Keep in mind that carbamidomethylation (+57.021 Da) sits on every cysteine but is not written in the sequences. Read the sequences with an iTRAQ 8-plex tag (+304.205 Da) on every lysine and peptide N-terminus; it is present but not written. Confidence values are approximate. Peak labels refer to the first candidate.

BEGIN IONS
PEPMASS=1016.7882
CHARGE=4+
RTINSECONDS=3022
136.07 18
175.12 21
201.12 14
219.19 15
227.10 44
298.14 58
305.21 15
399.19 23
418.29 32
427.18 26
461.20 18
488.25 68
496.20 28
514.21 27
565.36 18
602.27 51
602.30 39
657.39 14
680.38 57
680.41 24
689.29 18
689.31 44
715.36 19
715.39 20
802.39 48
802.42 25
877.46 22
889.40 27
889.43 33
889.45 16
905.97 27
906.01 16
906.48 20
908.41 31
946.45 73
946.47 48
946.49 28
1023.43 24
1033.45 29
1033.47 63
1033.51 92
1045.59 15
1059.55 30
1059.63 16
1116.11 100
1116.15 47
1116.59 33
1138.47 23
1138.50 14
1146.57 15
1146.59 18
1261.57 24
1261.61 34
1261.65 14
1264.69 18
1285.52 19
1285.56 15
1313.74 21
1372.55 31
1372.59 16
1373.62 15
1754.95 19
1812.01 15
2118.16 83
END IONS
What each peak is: y1 175.12 | y4 488.25 | y5 602.30 | y6 715.36 | y7 802.42 | y8 889.43 | y9 946.45 | y10 1033.51 | y11 1146.57 | y12 1261.61 | b1 418.29 | b2 565.36 | b3 680.38 | b7 1313.74 | b7²⁺ 657.39 | internal PEA 298.14 | internal PEAYLD 689.31 | imm(Y) 136.07 | cleaved tag 305.21
Candidate sequences:
1. IFN[Deamidated]GSGKPIDNGPPILPEAYLDISGSSINPSER, highly likely
Mods: deamidation on N3 | Formula: C167[13C]14H287N45[15N]2O58 | Share of listed intensity explained: 35%

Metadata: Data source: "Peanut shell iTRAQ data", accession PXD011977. Material from Arachis hypogaea was analysed. Recorded for this sample: run type: fraction series; material: shell; extract: high-pH reversed-phase peptide fraction; itraq channels: mixed treatment conditions. Cleaved with trypsin. MS/MS acquired on TripleTOF 5600.